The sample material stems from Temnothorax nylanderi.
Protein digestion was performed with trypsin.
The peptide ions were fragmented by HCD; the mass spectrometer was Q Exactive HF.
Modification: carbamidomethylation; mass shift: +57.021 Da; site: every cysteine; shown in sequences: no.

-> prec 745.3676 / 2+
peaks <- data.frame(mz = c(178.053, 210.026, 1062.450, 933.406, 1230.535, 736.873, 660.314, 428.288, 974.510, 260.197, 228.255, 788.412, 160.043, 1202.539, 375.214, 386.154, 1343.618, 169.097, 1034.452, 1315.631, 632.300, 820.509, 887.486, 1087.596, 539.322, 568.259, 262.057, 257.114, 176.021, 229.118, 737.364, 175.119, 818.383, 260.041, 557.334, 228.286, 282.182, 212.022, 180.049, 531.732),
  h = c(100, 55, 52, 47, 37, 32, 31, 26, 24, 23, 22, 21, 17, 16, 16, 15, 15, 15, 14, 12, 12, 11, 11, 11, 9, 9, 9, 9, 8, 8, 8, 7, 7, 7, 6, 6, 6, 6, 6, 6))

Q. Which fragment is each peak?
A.
mz,ion
260.20,y2
282.18,int. PAL
375.21,b3
428.29,y4
531.73,b8²⁺
539.32,y5-H2O
557.33,y5
632.30,b5
818.38,b6
933.41,b7
1034.45,a8
1062.45,b8
1202.54,a10
1230.54,b10
1315.63,y11-H2O
1343.62,b11

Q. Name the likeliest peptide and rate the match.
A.
#1 RAFPCWDEPALK | high, 99%

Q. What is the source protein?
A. Puromycin-sensitive aminopeptidase-like protein (LOC112454655, A0A6J1PQD4, Temnothorax curvispinosus), residues 178 to 189 (other genes whose proteins hold it: 1).

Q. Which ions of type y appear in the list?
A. y2, y4 and y5.